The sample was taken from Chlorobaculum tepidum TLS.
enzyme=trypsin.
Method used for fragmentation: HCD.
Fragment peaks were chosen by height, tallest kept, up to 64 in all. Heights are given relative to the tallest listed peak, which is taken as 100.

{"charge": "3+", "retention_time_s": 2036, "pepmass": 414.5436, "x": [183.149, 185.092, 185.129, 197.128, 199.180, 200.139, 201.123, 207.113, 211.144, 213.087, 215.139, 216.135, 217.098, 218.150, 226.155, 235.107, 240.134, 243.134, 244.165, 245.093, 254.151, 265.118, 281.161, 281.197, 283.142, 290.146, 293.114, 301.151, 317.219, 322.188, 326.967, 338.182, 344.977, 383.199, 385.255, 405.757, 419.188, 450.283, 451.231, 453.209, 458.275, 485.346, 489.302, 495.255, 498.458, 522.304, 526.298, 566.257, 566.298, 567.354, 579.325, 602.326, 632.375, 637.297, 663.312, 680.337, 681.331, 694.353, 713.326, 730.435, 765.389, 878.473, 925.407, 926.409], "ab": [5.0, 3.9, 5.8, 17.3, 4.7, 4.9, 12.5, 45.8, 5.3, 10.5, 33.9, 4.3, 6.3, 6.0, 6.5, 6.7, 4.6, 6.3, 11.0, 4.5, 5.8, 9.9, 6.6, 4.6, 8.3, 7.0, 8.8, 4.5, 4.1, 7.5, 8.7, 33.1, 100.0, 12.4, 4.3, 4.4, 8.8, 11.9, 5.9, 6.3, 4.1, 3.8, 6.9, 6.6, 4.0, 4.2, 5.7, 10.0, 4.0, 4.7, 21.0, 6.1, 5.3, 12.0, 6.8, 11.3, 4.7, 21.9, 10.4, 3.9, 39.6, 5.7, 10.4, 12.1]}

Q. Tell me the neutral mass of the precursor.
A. The expression (m/z − 1.00728) × 3 evaluates to 1240.609 Da.

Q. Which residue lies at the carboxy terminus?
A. That is lysine (K).

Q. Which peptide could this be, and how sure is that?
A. AYEIADEFRK
Confidence: 99%
Competing matches: none found

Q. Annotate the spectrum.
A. 450.283 is y(3), 579.325 is y(4), 694.353 is y(5), 765.389 is y(6), 383.199 is y(6)²⁺, 878.473 is y(7), 235.107 is b(2), 281.161 is y(4)-H2O²⁺, 495.255 is y(8)-H2O²⁺, 217.098 is b(2)-H2O, 207.113 is a(2)

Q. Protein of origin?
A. Bacteriochlorophyllide d C-8(2)-methyltransferase (bchQ, Q8KBK9), residues 60 to 69.